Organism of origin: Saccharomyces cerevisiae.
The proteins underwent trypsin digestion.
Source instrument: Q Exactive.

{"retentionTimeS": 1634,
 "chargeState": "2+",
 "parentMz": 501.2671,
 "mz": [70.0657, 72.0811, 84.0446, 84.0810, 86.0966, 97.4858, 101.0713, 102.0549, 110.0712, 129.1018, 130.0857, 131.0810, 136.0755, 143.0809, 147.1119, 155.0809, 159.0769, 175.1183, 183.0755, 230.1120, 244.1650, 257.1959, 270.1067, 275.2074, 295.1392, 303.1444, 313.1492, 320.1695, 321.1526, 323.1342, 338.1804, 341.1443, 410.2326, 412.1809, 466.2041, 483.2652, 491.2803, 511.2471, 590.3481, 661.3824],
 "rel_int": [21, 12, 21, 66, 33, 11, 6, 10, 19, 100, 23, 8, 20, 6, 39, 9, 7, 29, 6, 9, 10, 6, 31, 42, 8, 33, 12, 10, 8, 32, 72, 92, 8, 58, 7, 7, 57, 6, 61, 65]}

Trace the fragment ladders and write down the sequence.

Converting the precursor at m/z 501.2671 (2+) to neutral mass gives 1000.520 Da.

y ions: C-terminus first, starting mass water plus a proton (19.018):
y1 147.1119: +128.0941 = K
y2 275.2074: +128.0955 = K
y4 491.2803: +216.0729 = possibly D + T, or E + S
y5 590.3481: +99.0678 = V
y6 661.3824: +71.0343 = A
Spacing between the final y ion and MH+: 340.14 = a gap that this step does not resolve

In the b series, reading runs from the N-terminus and begins at a proton (1.007):
b ion 183.0755: +182.0682 = a gap that this step does not resolve
b ion 270.1067: +87.0312 = S
b ion 341.1443: +71.0376 = A
b ion 412.1809: +71.0366 = A
b ion 511.2471: +99.0662 = V

Result: [182.0682]SAAV[216.0729]KK, incomplete where a mass is shown.

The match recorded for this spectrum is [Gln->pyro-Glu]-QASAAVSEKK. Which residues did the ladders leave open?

182.0682: [Gln->pyro-Glu]-QA, 182.069 by calculation
216.0729: SE, 216.075 by calculation
Whole peptide: calculated 1000.519 Da, measured 1000.520.

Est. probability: 0.99
Assignments: 129.10 is y1-H2O, 341.14 is b4, 84.08 is immonium K-NH3, 661.38 is y6, 590.35 is y5, 412.18 is b5, 491.28 is y4, 275.21 is y2, 147.11 is y1, 323.13 is b4-H2O, 270.11 is b3, 130.09 is y1-NH3, 84.04 is a1, 72.08 is immonium V, 313.15 is a4, 102.05 is immonium E, 230.11 is internal-ASA, 155.08 is a2, 131.08 is internal-AS-CO, 410.23 is y8++, 159.08 is internal-AS, 183.08 is b2, 257.20 is y2-H2O, 511.25 is b6, 101.07 is immonium Q, 143.08 is internal-AA